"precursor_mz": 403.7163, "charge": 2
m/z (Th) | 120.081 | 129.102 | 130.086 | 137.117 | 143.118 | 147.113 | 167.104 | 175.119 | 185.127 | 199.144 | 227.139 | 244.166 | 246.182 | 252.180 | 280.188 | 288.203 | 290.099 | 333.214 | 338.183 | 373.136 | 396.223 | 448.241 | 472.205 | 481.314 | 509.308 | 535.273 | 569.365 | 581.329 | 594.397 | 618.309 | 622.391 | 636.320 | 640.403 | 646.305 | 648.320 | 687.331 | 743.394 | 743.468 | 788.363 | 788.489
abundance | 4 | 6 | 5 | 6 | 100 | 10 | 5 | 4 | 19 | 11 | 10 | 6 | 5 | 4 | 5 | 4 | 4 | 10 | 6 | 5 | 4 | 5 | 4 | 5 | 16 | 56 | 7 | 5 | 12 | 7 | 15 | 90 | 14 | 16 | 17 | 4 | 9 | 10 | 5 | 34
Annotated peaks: a(1) (143.118); y(6) (636.320); y(5) (535.273); y(3) (333.214); y(1) (147.113); y(6)-H2O (618.309); y(1)-H2O (129.102); a(2) (244.166); y(2) (246.182); y(4) (448.241); y(1)-NH3 (130.086); int(SDS) (290.099)
Top candidate: (cam)-LTSDSVK 0.85
Mods: carbamidomethylation on the N-terminus; Formula: C33H59N9O14; Calculated mass: 805.4181 Da; Intensity explained: 54%; Cleavages seen: 6 of 6; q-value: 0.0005; Taxon: Homo sapiens; Precursor neutral mass: 805.418 Da; Residues whose order the peaks leave open: none

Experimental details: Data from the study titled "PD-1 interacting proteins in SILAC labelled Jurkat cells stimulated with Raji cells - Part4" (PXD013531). Sampled organism(s): Homo sapiens. Sample conditions: strain: Jurkat T cells with heavy-labelled Raji B cells; material: PD-1-OST affinity-purified complexes from cell lysate; extract: Strep-Tactin affinity purification. Protease used: trypsin. Data acquired on Orbitrap Fusion Lumos. The peak lists were processed by MaxQuant, which moves fragments of known charge to their 1+ m/z.